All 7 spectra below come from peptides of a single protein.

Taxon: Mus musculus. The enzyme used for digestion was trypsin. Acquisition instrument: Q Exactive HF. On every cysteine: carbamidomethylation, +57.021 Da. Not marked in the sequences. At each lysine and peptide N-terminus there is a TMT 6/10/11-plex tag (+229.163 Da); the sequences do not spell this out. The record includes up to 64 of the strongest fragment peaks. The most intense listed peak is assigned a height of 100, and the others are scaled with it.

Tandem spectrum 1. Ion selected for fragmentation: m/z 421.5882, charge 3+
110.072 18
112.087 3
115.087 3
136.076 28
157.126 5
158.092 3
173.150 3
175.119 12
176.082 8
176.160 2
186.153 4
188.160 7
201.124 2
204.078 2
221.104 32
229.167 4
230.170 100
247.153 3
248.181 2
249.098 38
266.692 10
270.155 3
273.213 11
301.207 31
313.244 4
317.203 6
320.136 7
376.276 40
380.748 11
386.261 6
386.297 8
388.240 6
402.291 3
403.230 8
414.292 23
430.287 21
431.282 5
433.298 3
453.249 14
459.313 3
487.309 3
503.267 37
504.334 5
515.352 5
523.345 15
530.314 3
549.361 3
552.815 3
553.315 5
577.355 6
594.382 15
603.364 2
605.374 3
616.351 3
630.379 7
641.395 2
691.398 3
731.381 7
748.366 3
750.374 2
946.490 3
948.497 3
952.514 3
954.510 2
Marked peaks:
ion	m/z
y1	376.276
y2++	266.692
y4++	380.748
b1	301.207
b2	388.240
b3	503.267
b4	616.351
b5	731.381
y2-NH3	515.352
y3-NH3	630.379
a1	273.213
immonium R-NH3	112.087
tag ion	230.170
Putative peptide: ASDLDRK
Match probability: 99%
Could also be: none close

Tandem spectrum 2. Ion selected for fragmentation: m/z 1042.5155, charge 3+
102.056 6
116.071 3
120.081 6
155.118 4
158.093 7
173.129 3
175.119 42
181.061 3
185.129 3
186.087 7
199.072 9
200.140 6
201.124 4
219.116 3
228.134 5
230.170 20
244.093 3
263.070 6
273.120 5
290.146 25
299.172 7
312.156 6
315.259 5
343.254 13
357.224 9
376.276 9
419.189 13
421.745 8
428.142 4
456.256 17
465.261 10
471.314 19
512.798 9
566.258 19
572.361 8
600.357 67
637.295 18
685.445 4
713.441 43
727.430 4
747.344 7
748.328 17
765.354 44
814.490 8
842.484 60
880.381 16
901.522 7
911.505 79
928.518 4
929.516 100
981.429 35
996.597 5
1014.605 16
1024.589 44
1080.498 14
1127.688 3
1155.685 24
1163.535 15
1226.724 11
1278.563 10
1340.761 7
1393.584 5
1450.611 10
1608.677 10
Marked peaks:
ion	m/z
y1	175.119
y2	290.146
y3	419.189
y4	566.258
y5	637.295
y6	765.354
y7	880.381
y8	981.429
y9	1080.498
b1	343.254
b2	471.314
b3	600.357
b4	713.441
b5	842.484
b6	929.516
b8	1155.685
b9	1226.724
b10	1340.761
y1-NH3	158.093
y2-NH3	273.120
y6-H2O	747.344
y6-NH3	748.328
y10-CH4SO	1163.535
y11-CH4SO	1278.563
y12-CH4SO	1393.584
y13-CH4SO	1450.611
y15-CH4SO	1608.677
b6-H2O	911.505
b7-H2O	1024.589
a1	315.259
a3	572.361
a4	685.445
a5	814.490
a6	901.522
a8	1127.688
int(SL-CO)	173.129
int(IA)	185.129
int(AN)	186.087
int(NL-CO)	200.140
int(SL)	201.124
int(NL)	228.134
int(DQ)	244.093
int(DM(ox))	263.070
int(IAN)	299.172
immonium E	102.056
immonium F	120.081
tag ion	230.170
Putative peptide: LQELESLIANLGTGDDM(ox)VTDQAFEDR
Match probability: 99%
Could also be: none close

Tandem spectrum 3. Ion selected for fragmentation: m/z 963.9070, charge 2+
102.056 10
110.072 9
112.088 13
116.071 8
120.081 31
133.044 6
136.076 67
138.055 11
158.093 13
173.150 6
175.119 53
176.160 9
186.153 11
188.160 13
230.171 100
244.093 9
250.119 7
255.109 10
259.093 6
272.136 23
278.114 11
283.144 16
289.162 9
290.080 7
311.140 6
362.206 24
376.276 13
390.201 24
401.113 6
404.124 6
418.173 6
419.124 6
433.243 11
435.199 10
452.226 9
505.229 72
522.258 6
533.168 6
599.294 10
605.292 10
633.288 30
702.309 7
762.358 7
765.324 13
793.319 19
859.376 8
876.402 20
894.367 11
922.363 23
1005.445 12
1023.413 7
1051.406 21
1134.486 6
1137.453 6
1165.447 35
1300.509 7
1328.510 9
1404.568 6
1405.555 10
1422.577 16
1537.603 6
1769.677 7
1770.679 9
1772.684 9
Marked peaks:
ion	m/z
y1	175.119
y2	289.162
y3	452.226
y4	599.294
y5	762.358
y6	876.402
y7	1005.445
y8	1134.486
y10	1422.577
y11	1537.603
b1	390.201
b2	505.229
b3	633.288
b4	793.319
b5	922.363
b6	1051.406
b7	1165.447
b8	1328.510
y1-NH3	158.093
y2-NH3	272.136
y3-NH3	435.199
y6-NH3	859.376
y10-H2O	1404.568
y10-NH3	1405.555
a1	362.206
a3	605.292
a4	765.324
a5	894.367
a6	1023.413
a7	1137.453
a8	1300.509
int(DQ)	244.093
int(NY-CO)	250.119
int(EE)	259.093
int(NY)	278.114
int(YF-CO)	283.144
int(CE)	290.080
int(YF)	311.140
int(CEE-H2O)	401.113
int(DQC)	404.124
int(CEE)	419.124
int(DQCE)	533.168
immonium E	102.056
immonium R-NH3	112.088
immonium F	120.081
immonium C(cam)	133.044
immonium Y	136.076
tag ion	230.171
Putative peptide: CDQCEENYFYNR
Match probability: 99%
Could also be: none close

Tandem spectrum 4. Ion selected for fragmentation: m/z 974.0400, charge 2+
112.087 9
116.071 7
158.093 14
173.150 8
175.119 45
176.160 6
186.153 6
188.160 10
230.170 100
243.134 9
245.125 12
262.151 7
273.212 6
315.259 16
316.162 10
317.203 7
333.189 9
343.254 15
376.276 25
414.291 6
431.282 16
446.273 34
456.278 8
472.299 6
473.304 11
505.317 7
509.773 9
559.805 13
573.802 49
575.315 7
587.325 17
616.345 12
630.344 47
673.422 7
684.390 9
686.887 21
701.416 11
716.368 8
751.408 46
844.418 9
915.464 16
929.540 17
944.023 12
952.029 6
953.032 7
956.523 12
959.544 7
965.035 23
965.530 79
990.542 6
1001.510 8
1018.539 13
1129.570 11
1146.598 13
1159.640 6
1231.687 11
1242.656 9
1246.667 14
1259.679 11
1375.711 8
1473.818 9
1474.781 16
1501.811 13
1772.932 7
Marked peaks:
ion	m/z
y1	175.119
y2	262.151
y3	333.189
y4	446.273
y5	575.315
y8	929.540
y10	1159.640
y11	1246.667
y12	1375.711
y13	1474.781
b1	317.203
b2	473.304
b4	701.416
b7	1018.539
b7++	509.773
b8	1146.598
b8++	573.802
b9	1259.679
b9++	630.344
b10++	686.887
b11	1501.811
b11++	751.408
y1-NH3	158.093
y2-NH3	245.125
y3-NH3	316.162
b2-NH3	456.278
b4-NH3	684.390
b7-NH3	1001.510
b8-NH3	1129.570
b9-NH3	1242.656
a4	673.422
a7	990.542
a9	1231.687
a11	1473.818
precursor-H2O++	965.035
precursor-NH3++	965.530
int(IE)	243.134
immonium R-NH3	112.087
tag ion	230.170
Putative peptide: SRVESTEQLIEIASR
Match probability: 99%
Could also be: none close

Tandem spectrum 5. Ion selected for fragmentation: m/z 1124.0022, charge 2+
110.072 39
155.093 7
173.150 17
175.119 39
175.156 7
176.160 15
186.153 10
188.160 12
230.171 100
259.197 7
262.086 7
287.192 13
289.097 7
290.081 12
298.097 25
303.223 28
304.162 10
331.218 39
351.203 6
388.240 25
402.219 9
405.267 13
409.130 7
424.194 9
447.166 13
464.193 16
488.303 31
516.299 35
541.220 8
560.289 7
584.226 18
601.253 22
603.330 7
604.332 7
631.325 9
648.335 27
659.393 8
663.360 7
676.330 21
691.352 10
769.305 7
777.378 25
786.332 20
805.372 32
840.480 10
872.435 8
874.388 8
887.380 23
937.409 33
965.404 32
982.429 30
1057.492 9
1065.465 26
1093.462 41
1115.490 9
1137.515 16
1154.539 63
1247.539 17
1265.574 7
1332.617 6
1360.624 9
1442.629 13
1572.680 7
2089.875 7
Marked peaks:
ion	m/z
y1	175.119
y2	304.162
y3	464.193
y4	601.253
y6	786.332
y7	887.380
y9	1057.492
y10	1154.539
y12	1442.629
b1	331.218
b2	388.240
b3	516.299
b4	676.330
b5	805.372
b6	965.404
b7	1093.462
b9	1247.539
b10	1360.624
y3-NH3	447.166
y4-NH3	584.226
y6-NH3	769.305
y10-NH3	1137.515
y11-NH3	1265.574
a1	303.223
a3	488.303
a4	648.335
a5	777.378
a6	937.409
a7	1065.465
a10	1332.617
precursor-NH3++	1115.490
int(CE-CO)	262.086
int(QC)	289.097
int(CE)	290.081
int(HC)	298.097
int(TGQH)	424.194
immonium H	110.072
tag ion	230.171
Putative peptide: TGQCECQPGITGQHCER
Match probability: 99%
Could also be: none close

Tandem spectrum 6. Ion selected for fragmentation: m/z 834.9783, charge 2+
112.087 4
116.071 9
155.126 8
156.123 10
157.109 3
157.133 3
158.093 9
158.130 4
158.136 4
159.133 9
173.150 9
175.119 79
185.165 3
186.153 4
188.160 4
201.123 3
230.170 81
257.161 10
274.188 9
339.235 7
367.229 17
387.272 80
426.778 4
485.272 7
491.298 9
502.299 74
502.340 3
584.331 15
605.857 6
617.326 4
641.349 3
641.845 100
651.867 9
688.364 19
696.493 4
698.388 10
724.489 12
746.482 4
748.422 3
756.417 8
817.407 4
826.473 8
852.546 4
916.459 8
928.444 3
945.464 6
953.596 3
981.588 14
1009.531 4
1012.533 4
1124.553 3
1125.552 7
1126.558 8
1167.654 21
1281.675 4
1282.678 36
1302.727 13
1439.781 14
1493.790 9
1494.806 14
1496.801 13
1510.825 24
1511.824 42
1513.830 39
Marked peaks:
ion	m/z
y1	175.119
y2	274.188
y3	387.272
y4	502.299
y5	617.326
y6	688.364
y7	817.407
y8	945.464
y9	1302.727
y9++	651.867
b1	367.229
b2	724.489
b3	852.546
b4	981.588
b6	1167.654
b6++	584.331
b7	1282.678
b7++	641.845
b8++	698.388
y1-H2O	157.109
y1-NH3	158.093
y2-NH3	257.161
y4-NH3	485.272
y8-NH3	928.444
a1	339.235
a2	696.493
a4	953.596
immonium R-NH3	112.087
tag ion	230.170
Putative peptide: HKQEADDIVR
Match probability: 99%
Could also be: none close

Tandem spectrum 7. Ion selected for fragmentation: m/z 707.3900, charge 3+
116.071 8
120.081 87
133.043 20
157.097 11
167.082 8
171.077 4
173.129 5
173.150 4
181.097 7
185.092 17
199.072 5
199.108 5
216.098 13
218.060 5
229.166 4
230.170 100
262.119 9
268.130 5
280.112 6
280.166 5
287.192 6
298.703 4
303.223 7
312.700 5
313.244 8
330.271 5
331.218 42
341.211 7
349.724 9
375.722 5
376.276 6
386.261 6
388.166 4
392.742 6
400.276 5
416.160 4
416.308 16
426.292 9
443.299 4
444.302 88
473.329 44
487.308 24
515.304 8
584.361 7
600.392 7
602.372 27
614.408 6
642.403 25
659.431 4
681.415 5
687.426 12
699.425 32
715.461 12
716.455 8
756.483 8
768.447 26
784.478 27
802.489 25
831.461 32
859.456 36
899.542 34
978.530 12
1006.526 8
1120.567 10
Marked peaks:
ion	m/z
y1	116.071
y2	473.329
y3	602.372
y4	715.461
y5	802.489
y6	899.542
b1	331.218
b2	444.302
b4	642.403
b5	699.425
b6	859.456
b7	1006.526
b8	1120.567
y3-H2O	584.361
y5-H2O	784.478
y5-H2O++	392.742
b2-H2O	426.292
b5-H2O	681.415
a1	303.223
a2	416.308
a4	614.408
a6	831.461
a7	978.530
int(PS-CO)	157.097
int(PS-H2O)	167.082
int(PT-H2O)	181.097
int(PS)	185.092
int(PT)	199.108
int(NT)	216.098
int(GC)	218.060
int(FN)	262.119
int(PTGC)	416.160
int(EK)	487.308
int(IEK)	600.392
int(SIEK)	687.426
immonium F	120.081
immonium C(cam)	133.043
tag ion	230.170
Putative peptide: TLPTGCFNTPSIEKP
Match probability: 99%
Could also be: none close

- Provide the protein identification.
  Laminin subunit gamma-1 (Lamc1, P02468).